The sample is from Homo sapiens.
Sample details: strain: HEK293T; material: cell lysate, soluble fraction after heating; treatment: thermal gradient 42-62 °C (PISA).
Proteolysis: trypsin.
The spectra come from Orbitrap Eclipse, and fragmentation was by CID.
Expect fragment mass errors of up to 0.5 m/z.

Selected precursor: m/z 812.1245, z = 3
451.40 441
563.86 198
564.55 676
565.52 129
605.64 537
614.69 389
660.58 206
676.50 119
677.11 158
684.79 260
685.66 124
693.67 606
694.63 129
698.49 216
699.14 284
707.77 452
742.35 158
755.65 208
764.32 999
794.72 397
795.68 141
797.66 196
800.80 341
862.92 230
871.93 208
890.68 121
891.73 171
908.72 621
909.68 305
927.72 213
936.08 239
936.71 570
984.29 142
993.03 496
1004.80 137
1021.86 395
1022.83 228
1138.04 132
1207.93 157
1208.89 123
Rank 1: (tmtpro)-ELLHSQNTWLNTELK(tmtpro) (prob. 99%)
Chemical formula: C97[13C]14H178N24[15N]4O32
Mass error: +0.2 ppm
Explained intensity: 70%
Backbone bonds with an ion: 10 of 14
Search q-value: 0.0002
Protein: Nucleoprotein TPR (TPR, P12270)
Taxon: Homo sapiens
Neutral mass: 2433.352 Da
Order not shown by the fragments: E1-L3, S5-N7
Annotated peaks: 451.40 [y1 +K(tmtpro)]; 564.55 [y2 +L]; 693.67 [y3 +E]; 794.72 [y4 +T]; 908.72 [y5 +N]; 1021.86 [y6 +L]; 1207.93 [y7 +W]; 660.58 [b3 +(tmtpro)-ELL]; 797.66 [b4 +H]; 563.86 [b7++ +SQN]; 614.69 [b8++ +T]; 707.77 [b9++ +W]; 764.32 [b10++ +L]; 871.93 [b12++ +NT]; 676.50 [y3-NH3]; 890.68 [y5-H2O]; 891.73 [y5-NH3]; 1004.80 [y6-NH3]; 605.64 [b8-H2O++]; 698.49 [b9-H2O++]; 565.52 [y2 iso1]; 694.63 [y3 iso1]; 795.68 [y4 iso1]; 909.68 [y5 iso1]; 1022.83 [y6 iso1]; 1208.89 [y7 iso1]